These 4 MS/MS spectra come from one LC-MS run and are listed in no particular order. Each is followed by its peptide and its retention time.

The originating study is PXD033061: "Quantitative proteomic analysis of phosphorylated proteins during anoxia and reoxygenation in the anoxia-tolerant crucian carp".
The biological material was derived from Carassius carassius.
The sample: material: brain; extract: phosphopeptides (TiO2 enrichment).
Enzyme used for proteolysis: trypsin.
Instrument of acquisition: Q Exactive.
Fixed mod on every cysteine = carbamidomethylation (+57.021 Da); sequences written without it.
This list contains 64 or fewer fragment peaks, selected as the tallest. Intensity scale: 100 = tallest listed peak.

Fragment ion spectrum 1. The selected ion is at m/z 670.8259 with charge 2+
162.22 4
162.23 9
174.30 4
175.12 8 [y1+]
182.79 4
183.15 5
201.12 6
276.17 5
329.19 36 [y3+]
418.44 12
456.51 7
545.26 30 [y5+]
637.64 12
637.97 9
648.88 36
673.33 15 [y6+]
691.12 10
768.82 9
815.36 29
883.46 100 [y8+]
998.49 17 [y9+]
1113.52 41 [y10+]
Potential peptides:
1) LNDDPLQSEPGR 0.99
tR = 45.0 min

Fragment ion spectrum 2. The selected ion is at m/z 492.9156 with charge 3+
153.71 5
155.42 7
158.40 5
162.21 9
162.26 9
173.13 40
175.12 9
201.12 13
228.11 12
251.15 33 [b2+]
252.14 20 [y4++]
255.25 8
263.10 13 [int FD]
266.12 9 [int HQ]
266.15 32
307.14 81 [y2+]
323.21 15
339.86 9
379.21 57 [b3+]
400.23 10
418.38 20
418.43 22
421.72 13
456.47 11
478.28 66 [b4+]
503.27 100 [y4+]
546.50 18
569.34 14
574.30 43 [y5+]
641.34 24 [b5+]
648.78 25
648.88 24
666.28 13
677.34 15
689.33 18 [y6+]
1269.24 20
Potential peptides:
1) LHQVYFDAPVCK 0.99
tR = 51.9 min

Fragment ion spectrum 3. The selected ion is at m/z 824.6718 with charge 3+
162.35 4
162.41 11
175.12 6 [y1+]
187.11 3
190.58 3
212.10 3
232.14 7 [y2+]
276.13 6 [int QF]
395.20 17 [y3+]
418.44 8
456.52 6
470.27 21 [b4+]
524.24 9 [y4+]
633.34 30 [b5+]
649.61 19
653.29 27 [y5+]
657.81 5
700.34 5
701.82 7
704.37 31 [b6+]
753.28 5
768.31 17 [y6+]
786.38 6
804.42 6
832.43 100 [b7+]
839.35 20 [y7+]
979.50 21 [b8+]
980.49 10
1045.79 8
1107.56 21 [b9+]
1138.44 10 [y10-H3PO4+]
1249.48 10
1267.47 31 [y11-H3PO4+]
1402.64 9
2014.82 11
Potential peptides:
1) RVVDYAQFQES(ph)DDADEEYGR 0.99
tR = 76.1 min

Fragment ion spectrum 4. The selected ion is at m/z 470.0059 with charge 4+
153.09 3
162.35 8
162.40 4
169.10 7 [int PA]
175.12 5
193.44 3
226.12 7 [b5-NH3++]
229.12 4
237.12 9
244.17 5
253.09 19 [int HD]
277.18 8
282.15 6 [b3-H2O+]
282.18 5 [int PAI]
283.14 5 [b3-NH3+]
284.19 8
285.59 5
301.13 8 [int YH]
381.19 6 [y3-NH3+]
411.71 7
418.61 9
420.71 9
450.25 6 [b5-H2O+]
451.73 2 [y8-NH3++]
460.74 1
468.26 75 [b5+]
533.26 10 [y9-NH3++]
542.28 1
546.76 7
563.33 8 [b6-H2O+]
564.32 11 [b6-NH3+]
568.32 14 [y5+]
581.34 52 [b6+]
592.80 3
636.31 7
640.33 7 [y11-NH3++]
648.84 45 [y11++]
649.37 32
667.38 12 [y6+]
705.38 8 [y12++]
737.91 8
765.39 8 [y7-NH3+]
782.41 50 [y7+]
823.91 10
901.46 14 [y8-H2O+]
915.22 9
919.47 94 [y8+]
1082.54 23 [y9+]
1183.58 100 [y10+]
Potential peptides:
1) GNKPAILTYHDVGLNHK 0.99
tR = 34.9 min